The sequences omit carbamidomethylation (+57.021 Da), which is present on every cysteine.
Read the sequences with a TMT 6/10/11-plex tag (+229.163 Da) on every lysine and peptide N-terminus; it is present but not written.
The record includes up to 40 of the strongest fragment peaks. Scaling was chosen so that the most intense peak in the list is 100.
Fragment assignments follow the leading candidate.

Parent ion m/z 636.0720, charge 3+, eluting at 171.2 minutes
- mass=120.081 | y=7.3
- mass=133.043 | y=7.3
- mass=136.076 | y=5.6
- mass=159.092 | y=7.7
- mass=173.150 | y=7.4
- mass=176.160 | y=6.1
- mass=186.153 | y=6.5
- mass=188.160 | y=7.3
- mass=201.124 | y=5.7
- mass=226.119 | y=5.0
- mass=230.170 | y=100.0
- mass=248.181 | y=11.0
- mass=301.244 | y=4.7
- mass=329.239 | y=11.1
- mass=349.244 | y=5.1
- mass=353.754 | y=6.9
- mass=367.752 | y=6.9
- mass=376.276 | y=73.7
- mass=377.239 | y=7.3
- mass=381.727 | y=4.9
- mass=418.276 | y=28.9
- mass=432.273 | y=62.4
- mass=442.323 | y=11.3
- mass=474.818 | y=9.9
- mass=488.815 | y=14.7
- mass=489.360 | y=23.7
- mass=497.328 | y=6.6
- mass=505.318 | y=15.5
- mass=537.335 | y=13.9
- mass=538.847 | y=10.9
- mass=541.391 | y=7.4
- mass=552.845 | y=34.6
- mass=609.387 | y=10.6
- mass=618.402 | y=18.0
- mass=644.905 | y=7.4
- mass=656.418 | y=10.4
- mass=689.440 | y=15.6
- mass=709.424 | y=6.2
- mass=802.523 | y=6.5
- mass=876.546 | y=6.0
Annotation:
m/z 120.081: imm. F
m/z 230.170: whole tag
m/z 349.244: a1+
m/z 367.752: b2++
m/z 376.276: y1+
m/z 377.239: b1+
m/z 432.273: b3++
m/z 488.815: b4++
m/z 489.360: y2+
m/z 552.845: b5++
m/z 609.387: b6++
m/z 618.402: y3+
m/z 644.905: b7++
m/z 689.440: y4+
m/z 709.424: b8++
m/z 802.523: y5+
Proposed peptide: FKEIQLAELK 99%
Formula: C81[13C]12H155N16[15N]3O22
Explained intensity: 65%
Backbone bonds with an ion: 9 of 9
Source protein: Light harvesting protein (Lhcf7, R1DY94)
Residues: 162-171
Species: Emiliania huxleyi
Precursor neutral mass: 1905.194 Da
Residues the ladder does not order: none

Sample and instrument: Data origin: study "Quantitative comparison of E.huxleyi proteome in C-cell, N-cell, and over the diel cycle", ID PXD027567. The biological material was derived from Emiliania huxleyi. The peptides result from digestion with trypsin. Instrument used: Q Exactive HF. Fragmentation used: HCD.